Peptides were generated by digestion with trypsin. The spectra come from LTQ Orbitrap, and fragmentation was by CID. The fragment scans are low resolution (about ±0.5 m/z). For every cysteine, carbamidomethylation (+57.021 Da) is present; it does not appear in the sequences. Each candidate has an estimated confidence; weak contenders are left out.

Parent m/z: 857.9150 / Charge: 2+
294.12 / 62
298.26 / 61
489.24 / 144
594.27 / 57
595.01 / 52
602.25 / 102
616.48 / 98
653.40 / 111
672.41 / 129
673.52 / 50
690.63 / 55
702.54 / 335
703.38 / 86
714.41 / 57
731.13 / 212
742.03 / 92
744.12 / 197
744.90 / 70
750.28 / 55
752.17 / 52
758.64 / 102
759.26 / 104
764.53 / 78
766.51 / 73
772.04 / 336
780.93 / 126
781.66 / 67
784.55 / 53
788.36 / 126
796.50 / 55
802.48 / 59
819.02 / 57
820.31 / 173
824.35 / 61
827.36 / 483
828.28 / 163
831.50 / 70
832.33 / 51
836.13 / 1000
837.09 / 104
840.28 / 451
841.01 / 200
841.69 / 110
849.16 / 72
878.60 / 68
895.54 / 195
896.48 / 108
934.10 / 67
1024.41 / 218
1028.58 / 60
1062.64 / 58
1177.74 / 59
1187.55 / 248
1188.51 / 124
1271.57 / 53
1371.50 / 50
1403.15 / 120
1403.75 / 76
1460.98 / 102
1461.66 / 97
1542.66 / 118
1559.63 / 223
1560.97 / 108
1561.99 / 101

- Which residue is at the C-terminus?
  The residue is histidine (H).

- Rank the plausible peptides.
  #1 TPLSEYENQNQRVH, 99%

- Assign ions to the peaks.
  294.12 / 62 [b3-H2O]
298.26 / 61 [n/a]
489.24 / 144 [n/a]
594.27 / 57 [y9^2]
595.01 / 52 [n/a]
602.25 / 102 [n/a]
616.48 / 98 [n/a]
653.40 / 111 [y5]
672.41 / 129 [n/a]
673.52 / 50 [n/a]
690.63 / 55 [n/a]
702.54 / 335 [y11^2]
703.38 / 86 [n/a]
714.41 / 57 [n/a]
731.13 / 212 [n/a]
742.03 / 92 [n/a]
744.12 / 197 [n/a]
744.90 / 70 [n/a]
750.28 / 55 [n/a]
752.17 / 52 [n/a]
758.64 / 102 [n/a]
759.26 / 104 [y12^2]
764.53 / 78 [n/a]
766.51 / 73 [n/a]
772.04 / 336 [n/a]
780.93 / 126 [n/a]
781.66 / 67 [n/a]
784.55 / 53 [n/a]
788.36 / 126 [n/a]
796.50 / 55 [n/a]
802.48 / 59 [b7-H2O]
819.02 / 57 [n/a]
820.31 / 173 [b7]
824.35 / 61 [n/a]
827.36 / 483 [n/a]
828.28 / 163 [n/a]
831.50 / 70 [n/a]
832.33 / 51 [n/a]
836.13 / 1000 [n/a]
837.09 / 104 [n/a]
840.28 / 451 [n/a]
841.01 / 200 [n/a]
841.69 / 110 [n/a]
849.16 / 72 [n/a]
878.60 / 68 [n/a]
895.54 / 195 [y7]
896.48 / 108 [y7 M+1]
934.10 / 67 [n/a]
1024.41 / 218 [y8]
1028.58 / 60 [n/a]
1062.64 / 58 [b9]
1177.74 / 59 [n/a]
1187.55 / 248 [y9]
1188.51 / 124 [y9 M+1]
1271.57 / 53 [n/a]
1371.50 / 50 [n/a]
1403.15 / 120 [n/a]
1403.75 / 76 [y11]
1460.98 / 102 [n/a]
1461.66 / 97 [n/a]
1542.66 / 118 [b13-NH3]
1559.63 / 223 [b13]
1560.97 / 108 [n/a]
1561.99 / 101 [n/a]

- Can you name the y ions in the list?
  y5, y7, y8, y9, y11 and y12.

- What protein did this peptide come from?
  Protein transport protein Sec13, putative (Tb10.61.2630, Q388I4), residues 361 to 374.

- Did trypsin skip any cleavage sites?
  Missed after R12; count 1.

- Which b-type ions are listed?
  b7, b9 and b13.